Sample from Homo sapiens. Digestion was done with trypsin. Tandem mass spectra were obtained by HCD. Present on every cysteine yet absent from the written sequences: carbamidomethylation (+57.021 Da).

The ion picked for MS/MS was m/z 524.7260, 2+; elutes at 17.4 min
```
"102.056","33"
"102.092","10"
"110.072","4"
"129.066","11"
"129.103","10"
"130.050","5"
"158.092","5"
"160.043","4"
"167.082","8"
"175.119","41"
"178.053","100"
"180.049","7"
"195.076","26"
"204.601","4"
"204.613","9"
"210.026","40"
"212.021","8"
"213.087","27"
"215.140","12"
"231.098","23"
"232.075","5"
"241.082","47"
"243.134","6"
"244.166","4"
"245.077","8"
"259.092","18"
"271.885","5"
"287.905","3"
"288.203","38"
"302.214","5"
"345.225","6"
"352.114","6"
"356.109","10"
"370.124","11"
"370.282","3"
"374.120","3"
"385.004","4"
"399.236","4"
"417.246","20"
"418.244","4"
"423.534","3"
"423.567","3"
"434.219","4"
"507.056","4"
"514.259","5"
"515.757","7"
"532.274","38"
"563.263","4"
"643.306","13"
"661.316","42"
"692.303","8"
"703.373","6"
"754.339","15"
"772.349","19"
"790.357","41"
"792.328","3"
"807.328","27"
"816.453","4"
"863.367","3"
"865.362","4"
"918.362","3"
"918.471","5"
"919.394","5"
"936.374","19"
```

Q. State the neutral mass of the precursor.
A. The value is 1047.437 Da, the product of (m/z − 1.00728) and 2.

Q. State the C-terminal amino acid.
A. R, arginine.

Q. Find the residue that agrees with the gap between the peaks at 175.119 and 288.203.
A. The distance between the peaks is 113.084, which fits the residue mass of leucine or isoleucine (L/I), 113.084.

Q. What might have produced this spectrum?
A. EEEEDEIR [99%]

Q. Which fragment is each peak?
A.
102.056,a1+
158.092,y1-NH3+
175.119,y1+
215.140,internal-EI-CO
231.098,a2+
241.082,b2-H2O+
243.134,internal-EI
245.077,internal-ED
259.092,b2+
288.203,y2+
356.109,internal-EED-H2O
370.124,b3-H2O+
374.120,internal-EED
399.236,y3-H2O+
417.246,y3+
514.259,y4-H2O+
532.274,y4+
643.306,y5-H2O+
661.316,y5+
772.349,y6-H2O+
790.357,y6+
919.394,y7+